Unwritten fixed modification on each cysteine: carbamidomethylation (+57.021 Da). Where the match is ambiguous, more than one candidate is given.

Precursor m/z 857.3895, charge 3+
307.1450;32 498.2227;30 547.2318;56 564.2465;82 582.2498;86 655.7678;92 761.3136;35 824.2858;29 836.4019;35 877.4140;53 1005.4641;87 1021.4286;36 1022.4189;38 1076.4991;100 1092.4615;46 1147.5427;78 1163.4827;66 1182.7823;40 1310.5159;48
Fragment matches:
ion	m/z
y2	307.1450
y4	564.2465
y7	877.4140
y8	1005.4641
y9	1076.4991
y10	1147.5427
b7	761.3136
b9	1021.4286
b10	1092.4615
b11	1163.4827
b11^2+	582.2498
b12	1310.5159
b12^2+	655.7678
Plausible peptides:
  ADRDESSPYAAM[Oxidation]LAAQDVVEQCK: 99%
Mods: oxidation on M12
Molecular formula: C105H168N30O41S2
Theoretical neutral mass: 2569.1425 Da
Cleavages seen: 11 of 22
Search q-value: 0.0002
Protein match: 40S ribosomal protein S14 (RvY_07166-1, A0A1D1V7B6)
Species: Ramazzottius varieornatus
Precursor neutral mass: 2569.147 Da
Residues whose order the peaks leave open: A1-S7, P8-Y9, D17-V19, E20-Q21, C22-K23

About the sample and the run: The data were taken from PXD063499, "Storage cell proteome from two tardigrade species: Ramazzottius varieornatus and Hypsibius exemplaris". Species in the dataset: Ramazzottius varieornatus and Hypsibius exemplaris. Sample conditions: material: storage cells; treatment: starved 48 h. The proteins underwent trypsin digestion. Acquired on Orbitrap Exploris 480 with HCD.